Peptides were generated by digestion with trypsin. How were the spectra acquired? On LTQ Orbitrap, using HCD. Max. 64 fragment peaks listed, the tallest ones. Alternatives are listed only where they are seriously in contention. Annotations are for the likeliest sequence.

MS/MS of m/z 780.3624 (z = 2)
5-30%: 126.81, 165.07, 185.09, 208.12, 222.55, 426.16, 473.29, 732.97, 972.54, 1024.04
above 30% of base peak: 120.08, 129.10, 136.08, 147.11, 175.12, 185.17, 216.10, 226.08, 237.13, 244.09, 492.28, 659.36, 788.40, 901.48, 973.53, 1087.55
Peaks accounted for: 175.12 [y(1) +R], 473.29 [y(4) +GIQ], 659.36 [y(5) +W], 788.40 [y(6) +E], 901.48 [y(7) +L], 972.54 [y(8) +A], 1087.55 [y(9) +D], 244.09 [b(2) +NE], 226.08 [b(2)-H2O], 216.10 [a(2)]
Suggested sequence: NENDDALEWGIQR, probability 99%
Modifications: none | Molecular formula: C65H98N20O25 | Theoretical neutral mass: 1558.7012 Da | Precursor error: +5.8 ppm | Explained intensity: 49% | Backbone bonds with an ion: 8 of 12 | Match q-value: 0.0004 | Measured neutral mass: 1558.710 Da | Order taken from the database: N1-E2, N3-D4, G10-Q12